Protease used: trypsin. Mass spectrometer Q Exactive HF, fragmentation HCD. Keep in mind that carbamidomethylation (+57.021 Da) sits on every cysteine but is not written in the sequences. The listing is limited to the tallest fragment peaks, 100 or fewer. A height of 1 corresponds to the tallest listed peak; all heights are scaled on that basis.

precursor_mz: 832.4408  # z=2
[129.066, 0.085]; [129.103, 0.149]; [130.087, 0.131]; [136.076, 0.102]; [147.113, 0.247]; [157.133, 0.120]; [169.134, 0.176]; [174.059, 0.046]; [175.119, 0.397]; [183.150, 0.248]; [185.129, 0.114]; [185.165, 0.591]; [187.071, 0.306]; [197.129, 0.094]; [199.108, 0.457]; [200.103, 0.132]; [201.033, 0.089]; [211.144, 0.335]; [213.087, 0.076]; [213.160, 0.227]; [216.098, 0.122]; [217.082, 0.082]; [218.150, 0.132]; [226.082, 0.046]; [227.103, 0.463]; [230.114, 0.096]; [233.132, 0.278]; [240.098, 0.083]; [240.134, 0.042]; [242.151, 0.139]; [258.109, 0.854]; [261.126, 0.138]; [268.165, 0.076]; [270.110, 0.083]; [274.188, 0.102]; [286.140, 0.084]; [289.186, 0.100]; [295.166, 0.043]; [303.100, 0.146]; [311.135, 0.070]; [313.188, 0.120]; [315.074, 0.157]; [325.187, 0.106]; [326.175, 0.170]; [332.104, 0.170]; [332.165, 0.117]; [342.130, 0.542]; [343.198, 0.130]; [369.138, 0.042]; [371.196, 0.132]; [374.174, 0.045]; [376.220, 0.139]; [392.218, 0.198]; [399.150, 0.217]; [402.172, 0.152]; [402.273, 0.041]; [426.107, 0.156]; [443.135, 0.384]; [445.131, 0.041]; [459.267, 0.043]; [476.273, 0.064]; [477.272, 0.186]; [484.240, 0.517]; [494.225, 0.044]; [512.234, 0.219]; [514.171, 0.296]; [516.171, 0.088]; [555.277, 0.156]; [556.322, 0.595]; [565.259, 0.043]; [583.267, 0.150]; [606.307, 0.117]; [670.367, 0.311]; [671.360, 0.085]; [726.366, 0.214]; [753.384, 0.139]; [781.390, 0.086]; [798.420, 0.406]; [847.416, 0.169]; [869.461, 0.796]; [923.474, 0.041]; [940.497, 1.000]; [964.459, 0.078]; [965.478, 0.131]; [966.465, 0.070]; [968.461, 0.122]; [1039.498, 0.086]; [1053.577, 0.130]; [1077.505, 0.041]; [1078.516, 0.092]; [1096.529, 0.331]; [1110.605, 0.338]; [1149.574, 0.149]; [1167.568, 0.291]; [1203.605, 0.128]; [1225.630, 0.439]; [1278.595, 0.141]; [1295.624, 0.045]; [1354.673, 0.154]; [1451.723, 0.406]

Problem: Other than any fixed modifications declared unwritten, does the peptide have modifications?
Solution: None.

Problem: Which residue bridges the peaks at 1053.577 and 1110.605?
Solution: With a residue mass of 57.021, glycine (G) matches the gap of 57.028.

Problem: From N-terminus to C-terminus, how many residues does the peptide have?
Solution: Peptide length = 16 residues.

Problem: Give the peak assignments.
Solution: {"175.119": "y1+", "185.165": "a2+", "213.160": "b2+", "242.151": "internal-GLA", "274.188": "y2+", "286.140": "internal-DGL", "313.188": "internal-GLAA", "342.130": "internal-PED", "399.150": "internal-PEDG", "459.267": "y4+", "512.234": "internal-PEDGL", "556.322": "y5+", "670.367": "y6+", "726.366": "y14++", "781.390": "y7-NH3+", "798.420": "y7+", "869.461": "y8+", "923.474": "y9-NH3+", "940.497": "y9+", "1053.577": "y10+", "1110.605": "y11+", "1225.630": "y12+", "1354.673": "y13+", "1451.723": "y14+"}

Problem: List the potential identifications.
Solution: VIPEDGLAAQNPANVR
Est. probability: 0.99
Probable co-eluting peptide: ADALQAGASQFETSAAK (2+), giving y1+ 147.113, b2+ 187.071, y2+ 218.150, b3+ 258.109, y3+ 289.186, y4+ 376.220, y6+ 606.307, y7+ 753.384, y11+ 1096.529, y12+ 1167.568, y13+ 1295.624